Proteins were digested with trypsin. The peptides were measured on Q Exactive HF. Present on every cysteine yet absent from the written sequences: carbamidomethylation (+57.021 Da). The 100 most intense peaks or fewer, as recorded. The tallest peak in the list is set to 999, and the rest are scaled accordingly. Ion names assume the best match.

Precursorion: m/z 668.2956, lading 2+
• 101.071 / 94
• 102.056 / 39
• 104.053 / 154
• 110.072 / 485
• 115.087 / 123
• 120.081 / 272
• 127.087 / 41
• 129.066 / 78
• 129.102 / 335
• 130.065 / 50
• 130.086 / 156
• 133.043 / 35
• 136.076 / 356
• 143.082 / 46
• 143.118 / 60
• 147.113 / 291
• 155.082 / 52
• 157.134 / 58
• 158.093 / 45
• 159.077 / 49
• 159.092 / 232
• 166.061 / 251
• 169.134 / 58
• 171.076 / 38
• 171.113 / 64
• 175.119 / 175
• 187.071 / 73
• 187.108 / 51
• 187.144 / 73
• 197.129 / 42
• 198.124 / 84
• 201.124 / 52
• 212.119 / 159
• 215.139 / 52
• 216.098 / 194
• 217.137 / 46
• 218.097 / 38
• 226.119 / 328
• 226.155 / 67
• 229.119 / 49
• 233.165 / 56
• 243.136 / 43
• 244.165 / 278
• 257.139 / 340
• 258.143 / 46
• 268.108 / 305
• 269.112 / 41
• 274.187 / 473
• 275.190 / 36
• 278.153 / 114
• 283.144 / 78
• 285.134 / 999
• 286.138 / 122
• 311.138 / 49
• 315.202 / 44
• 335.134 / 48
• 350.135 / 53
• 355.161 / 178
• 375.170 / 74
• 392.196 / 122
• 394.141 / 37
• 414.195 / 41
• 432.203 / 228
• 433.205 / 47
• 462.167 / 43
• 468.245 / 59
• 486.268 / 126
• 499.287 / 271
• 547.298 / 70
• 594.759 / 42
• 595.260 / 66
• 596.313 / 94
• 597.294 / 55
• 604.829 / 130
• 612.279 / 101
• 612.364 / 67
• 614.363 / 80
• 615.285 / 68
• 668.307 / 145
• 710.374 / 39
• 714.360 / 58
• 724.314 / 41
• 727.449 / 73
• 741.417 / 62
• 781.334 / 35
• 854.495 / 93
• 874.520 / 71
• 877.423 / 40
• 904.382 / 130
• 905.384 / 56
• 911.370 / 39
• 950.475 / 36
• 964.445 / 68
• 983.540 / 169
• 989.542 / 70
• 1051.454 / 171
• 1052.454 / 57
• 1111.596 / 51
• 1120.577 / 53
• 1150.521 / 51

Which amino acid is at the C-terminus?
K (lysine).

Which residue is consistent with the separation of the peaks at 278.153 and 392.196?
They sit 114.043 apart, and that matches asparagine (N) (residue mass 114.043).

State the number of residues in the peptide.
Length: 10 residues.

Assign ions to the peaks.
102.056 (imm E), 104.053 (imm M), 110.072 (imm H), 120.081 (imm F), 129.102 (y1-H2O), 130.086 (y1-NH3), 136.076 (imm Y), 147.113 (y1), 257.139 (a2), 258.143 (a2 iso1), 278.153 (y2), 285.134 (b2), 286.138 (b2 iso1), 335.134 (GYN internal), 350.135 (YEG internal), 375.170 (y3-NH3), 392.196 (y3), 414.195 (b3-H2O), 432.203 (b3), 433.205 (b3 iso1), 594.759 (y9++), 595.260 (b4), 612.279 (y5), 724.314 (b5), 781.334 (b6), 904.382 (y7), 905.384 (y7 iso1), 1051.454 (y8), 1052.454 (y8 iso1)

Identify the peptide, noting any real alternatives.
FHFYEGYNMK
Match confidence: 0.99

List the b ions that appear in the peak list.
b2, b3, b4, b5 and b6.

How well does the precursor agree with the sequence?
Against the calculated m/z of 668.2950, the error is +0.9 ppm.

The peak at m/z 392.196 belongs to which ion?
The peak at m/z 392.196 is assigned to y3, which represents the last 3 residues (NMK), charge 1+.

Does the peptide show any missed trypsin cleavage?
It has none.